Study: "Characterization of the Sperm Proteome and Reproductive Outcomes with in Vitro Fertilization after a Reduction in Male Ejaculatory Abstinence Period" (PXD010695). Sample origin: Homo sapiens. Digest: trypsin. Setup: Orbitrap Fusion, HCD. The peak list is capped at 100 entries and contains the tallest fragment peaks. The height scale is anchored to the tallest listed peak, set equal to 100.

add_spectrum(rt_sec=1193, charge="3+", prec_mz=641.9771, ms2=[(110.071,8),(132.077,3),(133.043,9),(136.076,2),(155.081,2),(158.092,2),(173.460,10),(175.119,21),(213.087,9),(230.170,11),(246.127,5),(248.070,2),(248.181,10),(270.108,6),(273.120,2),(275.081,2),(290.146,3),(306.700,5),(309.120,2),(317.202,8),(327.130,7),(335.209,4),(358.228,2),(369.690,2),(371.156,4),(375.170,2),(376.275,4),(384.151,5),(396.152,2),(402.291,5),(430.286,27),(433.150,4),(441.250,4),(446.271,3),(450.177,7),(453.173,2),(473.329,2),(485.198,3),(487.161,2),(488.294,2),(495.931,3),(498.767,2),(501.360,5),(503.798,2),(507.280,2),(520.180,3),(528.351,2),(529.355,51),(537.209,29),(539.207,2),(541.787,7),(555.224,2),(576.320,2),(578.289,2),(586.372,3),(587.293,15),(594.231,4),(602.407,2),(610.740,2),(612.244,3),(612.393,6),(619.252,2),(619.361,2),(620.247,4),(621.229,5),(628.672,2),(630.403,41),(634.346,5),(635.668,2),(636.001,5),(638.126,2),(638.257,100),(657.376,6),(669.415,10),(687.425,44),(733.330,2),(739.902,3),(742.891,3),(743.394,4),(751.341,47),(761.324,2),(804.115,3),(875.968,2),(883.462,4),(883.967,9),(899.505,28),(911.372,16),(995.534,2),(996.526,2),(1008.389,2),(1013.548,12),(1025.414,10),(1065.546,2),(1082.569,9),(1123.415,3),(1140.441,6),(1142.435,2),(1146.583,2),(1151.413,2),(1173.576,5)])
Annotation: 175.119: y1 +R | 290.146: y2 +D | 450.177: y3 +C[Carbamidomethyl] | 537.209: y4 +S | 638.257: y5 +T | 751.341: y6 +I | 911.372: y7 +C[Carbamidomethyl] | 1025.414: y8 +N | 1140.441: y9 +D | 619.252: y10 2+ +P | 317.202: b1 +[TMT6plex]-S | 430.286: b2 +I | 529.355: b3 +V | 630.403: b4 +T | 687.425: b5 +G | 899.505: b7 +PD | 1013.548: b8 +N | 1173.576: b9 +C[Carbamidomethyl] | 158.092: y1-NH3 | 273.120: y2-NH3 | 433.150: y3-NH3 | 520.180: y4-NH3 | 620.247: y5-H2O | 621.229: y5-NH3 | 733.330: y6-H2O | 1008.389: y8-NH3 | 1123.415: y9-NH3 | 610.740: y10-NH3 2+ | 612.393: b4-H2O | 669.415: b5-H2O | 995.534: b8-H2O | 996.526: b8-NH3 | 402.291: a2 | 501.360: a3 | 602.407: a4 | 155.081: internal GP | 213.087: internal PD | 248.070: internal SC[Carbamidomethyl] | 270.108: internal GPD | 275.081: internal NC[Carbamidomethyl] | 327.130: internal PDN | 371.156: internal TGPD | 375.170: internal C[Carbamidomethyl]IT | 384.151: internal GPDN | 487.161: internal PDNC[Carbamidomethyl] | 133.043: immonium C(cam) | 230.170: intact tag
Interpretation: [TMT6plex]-SIVTGPDNC[Carbamidomethyl]ITSC[Carbamidomethyl]DR
Posterior probability: 99%
Mods: a TMT 6/10/11-plex tag on the N-terminus, carbamidomethylation on C9 and carbamidomethylation on C13; Formula: C74[13C]4H131N22[15N]O29S2; Monoisotopic mass: 1922.9029 Da; Backbone bonds with an ion: 14 of 14; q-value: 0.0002; From protein: Piercer of microtubule wall 1 protein (PIERCE1, Q5BN46); Position in protein: 106-120; Taxon: Homo sapiens; Observed mass: 1922.909 Da